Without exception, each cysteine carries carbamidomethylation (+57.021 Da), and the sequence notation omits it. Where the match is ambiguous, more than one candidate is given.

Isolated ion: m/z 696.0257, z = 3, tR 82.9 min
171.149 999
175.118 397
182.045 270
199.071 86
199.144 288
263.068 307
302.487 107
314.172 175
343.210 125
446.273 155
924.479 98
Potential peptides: {"VVDM(ox)SDLGAVAAALEERPAR": 0.60}
Interpreted peaks:
a2: 171.149
y1: 175.118
b2: 199.144
internal DM(ox): 263.068
b3: 314.172
y3: 343.210
y8-NH3: 924.479

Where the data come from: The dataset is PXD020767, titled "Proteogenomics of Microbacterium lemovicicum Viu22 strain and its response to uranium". Species: Microbacterium sp. LEw-1055. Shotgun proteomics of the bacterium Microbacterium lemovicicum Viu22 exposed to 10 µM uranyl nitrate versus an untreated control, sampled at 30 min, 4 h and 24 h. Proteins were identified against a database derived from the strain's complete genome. Experimental condition: strain: Viu22. Digestion enzyme: trypsin. The instrument used was Q Exactive HF.